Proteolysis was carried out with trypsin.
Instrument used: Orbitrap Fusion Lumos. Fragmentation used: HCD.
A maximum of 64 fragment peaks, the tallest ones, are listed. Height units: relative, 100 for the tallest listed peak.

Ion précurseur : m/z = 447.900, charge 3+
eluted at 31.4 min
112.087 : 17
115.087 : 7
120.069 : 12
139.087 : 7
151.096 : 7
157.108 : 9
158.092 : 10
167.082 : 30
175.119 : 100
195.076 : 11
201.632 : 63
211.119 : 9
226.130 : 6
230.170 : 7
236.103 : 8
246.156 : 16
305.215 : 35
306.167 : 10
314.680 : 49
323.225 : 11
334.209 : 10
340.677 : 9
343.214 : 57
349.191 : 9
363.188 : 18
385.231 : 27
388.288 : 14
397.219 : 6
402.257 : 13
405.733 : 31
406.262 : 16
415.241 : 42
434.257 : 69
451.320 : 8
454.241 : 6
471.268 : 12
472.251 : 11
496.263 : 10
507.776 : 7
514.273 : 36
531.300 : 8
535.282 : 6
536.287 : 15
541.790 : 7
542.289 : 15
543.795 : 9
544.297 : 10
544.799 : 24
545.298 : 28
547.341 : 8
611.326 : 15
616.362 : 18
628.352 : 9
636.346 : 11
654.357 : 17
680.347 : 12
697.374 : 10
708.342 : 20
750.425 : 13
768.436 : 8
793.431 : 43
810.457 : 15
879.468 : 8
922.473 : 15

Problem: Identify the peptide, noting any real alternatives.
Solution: [+304.2071]-ELS[+79.9663]PEARR (99%)

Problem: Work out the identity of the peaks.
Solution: imm. R-NH3 (112.09) | y1-H2O (157.11) | y1-NH3 (158.09) | y1 (175.12) | y3^2 (201.63) | cleaved tag (305.22) | y5-NH3^2 (306.17) | y5^2 (314.68) | y6-H3PO4^2 (349.19) | y3-NH3 (385.23) | y3 (402.26) | y7-H3PO4^2 (405.73) | a1 (406.26) | prec-H3PO4^3 (415.24) | b1 (434.26) | PEAR internal (454.24) | y4-NH3 (514.27) | y4 (531.30) | b2 (547.34) | y5-NH3 (611.33) | b3-H3PO4 (616.36) | y5 (628.35) | y6-H3PO4 (697.37) | y7-H3PO4 (810.46)